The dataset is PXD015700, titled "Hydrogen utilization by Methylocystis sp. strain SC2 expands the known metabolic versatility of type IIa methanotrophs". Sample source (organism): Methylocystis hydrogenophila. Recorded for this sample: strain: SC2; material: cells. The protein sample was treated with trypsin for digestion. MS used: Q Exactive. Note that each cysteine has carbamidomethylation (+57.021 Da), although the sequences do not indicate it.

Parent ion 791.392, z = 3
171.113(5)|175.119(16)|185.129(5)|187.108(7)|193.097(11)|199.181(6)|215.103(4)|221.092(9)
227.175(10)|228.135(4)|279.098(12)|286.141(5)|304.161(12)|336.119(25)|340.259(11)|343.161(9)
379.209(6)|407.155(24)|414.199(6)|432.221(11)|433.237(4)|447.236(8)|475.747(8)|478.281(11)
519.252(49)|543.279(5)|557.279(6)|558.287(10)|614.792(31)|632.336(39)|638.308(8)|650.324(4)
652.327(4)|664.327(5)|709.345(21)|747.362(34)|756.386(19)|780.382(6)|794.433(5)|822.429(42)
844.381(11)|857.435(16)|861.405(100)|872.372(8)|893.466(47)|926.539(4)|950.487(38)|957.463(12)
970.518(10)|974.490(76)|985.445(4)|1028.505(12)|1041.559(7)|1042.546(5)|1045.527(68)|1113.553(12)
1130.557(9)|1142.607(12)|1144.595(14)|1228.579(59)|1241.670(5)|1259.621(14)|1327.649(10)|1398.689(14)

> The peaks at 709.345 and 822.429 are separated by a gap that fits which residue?
Between the peaks lies a gap of 113.084, matching leucine or isoleucine (L/I), for which the residue mass is 113.084.

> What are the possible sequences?
GIAHVCALAGYDVALNDISQER 0.99

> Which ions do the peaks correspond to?
b2+ 171.113
y1+ 175.119
int IA 185.129
int DV-CO 187.108
int GY-CO 193.097
int DV 215.103
int GY 221.092
int LN 228.135
int YD 279.098
int DVA 286.141
y2+ 304.161
int GYD 336.119
int LND 343.161
b4+ 379.209
int AGYD 407.155
int ALND 414.199
y3+ 432.221
b9++ 447.236
b10++ 475.747
b5+ 478.281
y4+ 519.252
b11++ 557.279
b12++ 614.792
y5+ 632.336
b6+ 638.308
b13++ 664.327
b7+ 709.345
y6+ 747.362
b15++ 756.386
a8+ 794.433
b8+ 822.429
y7-NH3+ 844.381
y7+ 861.405
b9+ 893.466
b10+ 950.487
y8-NH3+ 957.463
y8+ 974.490
y9-NH3+ 1028.505
y9+ 1045.527
b11+ 1113.553
y10+ 1144.595
b12+ 1228.579
y11+ 1259.621
b13+ 1327.649
b14+ 1398.689
Further peaks fit a co-eluting peptide: LILVTAITPTPAGEGK, 2+, precursor 790.97. Ions: b2+ 227.175, b3+ 340.259, y6+ 558.287, y9+ 857.435, y10+ 970.518, y11+ 1041.559, y12+ 1142.607, y13+ 1241.670